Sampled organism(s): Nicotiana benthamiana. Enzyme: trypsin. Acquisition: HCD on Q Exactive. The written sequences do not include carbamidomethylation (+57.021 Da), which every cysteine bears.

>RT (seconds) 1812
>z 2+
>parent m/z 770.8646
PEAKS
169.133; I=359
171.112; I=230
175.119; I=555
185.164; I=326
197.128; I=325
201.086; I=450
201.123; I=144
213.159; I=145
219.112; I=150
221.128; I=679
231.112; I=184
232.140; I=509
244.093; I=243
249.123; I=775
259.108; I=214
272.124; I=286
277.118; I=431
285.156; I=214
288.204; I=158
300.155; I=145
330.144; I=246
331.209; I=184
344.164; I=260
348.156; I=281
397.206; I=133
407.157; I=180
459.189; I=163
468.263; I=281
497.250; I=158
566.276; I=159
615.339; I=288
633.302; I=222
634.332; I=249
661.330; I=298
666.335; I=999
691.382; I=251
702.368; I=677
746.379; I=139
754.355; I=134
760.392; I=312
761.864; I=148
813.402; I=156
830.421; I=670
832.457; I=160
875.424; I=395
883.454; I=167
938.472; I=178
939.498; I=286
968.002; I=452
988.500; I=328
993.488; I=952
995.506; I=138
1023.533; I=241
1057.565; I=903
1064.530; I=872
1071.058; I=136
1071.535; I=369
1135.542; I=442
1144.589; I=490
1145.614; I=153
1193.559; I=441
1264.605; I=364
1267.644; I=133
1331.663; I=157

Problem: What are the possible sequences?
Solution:
#1 EFAEAYQSFHVGR (0.99)

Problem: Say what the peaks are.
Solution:
175.119	y1
201.086	internal AE
219.112	internal FA
232.140	y2
249.123	a2
259.108	b2-18
272.124	internal AEA
277.118	b2
330.144	b3-18
331.209	y3
348.156	b3
459.189	b4-18
468.263	y4
497.250	y8^2
615.339	y5
702.368	y6
761.864	precursor-18^2
813.402	y7-17
830.421	y7
993.488	y8
1064.530	y9
1193.559	y10
1264.605	y11

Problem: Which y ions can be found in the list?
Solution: y1, y2, y3, y4, y5, y6, y7, y8, y9, y10 and y11.

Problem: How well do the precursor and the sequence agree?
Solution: Calculated m/z: 770.8626; error: +2.6 ppm.

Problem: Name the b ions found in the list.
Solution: b2 and b3.